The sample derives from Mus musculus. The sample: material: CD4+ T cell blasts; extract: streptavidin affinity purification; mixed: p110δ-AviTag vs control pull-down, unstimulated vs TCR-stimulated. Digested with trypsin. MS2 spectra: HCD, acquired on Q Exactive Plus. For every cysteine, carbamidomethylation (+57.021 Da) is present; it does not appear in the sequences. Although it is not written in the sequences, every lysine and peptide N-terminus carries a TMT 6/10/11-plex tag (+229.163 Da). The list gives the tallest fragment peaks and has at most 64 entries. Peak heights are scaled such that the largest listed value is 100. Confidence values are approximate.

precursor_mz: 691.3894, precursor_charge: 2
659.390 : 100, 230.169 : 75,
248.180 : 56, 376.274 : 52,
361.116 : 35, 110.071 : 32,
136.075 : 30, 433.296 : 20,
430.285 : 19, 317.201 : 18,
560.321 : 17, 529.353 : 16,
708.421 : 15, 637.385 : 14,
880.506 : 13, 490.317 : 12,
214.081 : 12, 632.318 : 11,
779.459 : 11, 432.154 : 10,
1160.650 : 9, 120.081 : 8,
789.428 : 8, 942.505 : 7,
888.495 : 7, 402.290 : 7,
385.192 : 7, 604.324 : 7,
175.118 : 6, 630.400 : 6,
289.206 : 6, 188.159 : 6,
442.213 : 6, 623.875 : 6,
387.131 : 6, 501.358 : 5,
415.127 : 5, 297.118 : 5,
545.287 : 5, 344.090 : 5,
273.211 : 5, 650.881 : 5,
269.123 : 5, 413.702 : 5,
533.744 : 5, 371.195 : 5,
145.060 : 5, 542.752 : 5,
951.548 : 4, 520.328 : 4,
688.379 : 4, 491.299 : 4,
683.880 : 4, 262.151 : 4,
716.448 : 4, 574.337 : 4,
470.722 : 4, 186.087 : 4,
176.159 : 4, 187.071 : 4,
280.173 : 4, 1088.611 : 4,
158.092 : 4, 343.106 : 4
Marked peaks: y1 +K (376.274), y2 +D (491.299), b1 +S (317.201), b2 +L (430.285), b3 +V (529.353), b4 +T (630.400), y3-CH4SO (574.337), y4-CH4SO (688.379), y5-CH4SO (789.428), y6-CH4SO (888.495), b7-CH4SO (942.505), a1 (289.206), a2 (402.290), a3 (501.358), parent-CH4SO 2+ (659.390), whole tag (230.169)
Candidate sequences:
1) SLVTNM(+15.99)DK (prob. 0.99)
Monoisotopic mass: 1380.7688 Da
Matched intensity: 42%
Protein: Nck-associated protein 1-like (Nckap1l, Q8K1X4)
Protein positions: 671-678
Organism: Mus musculus
Stretches of unproven order: N5-M6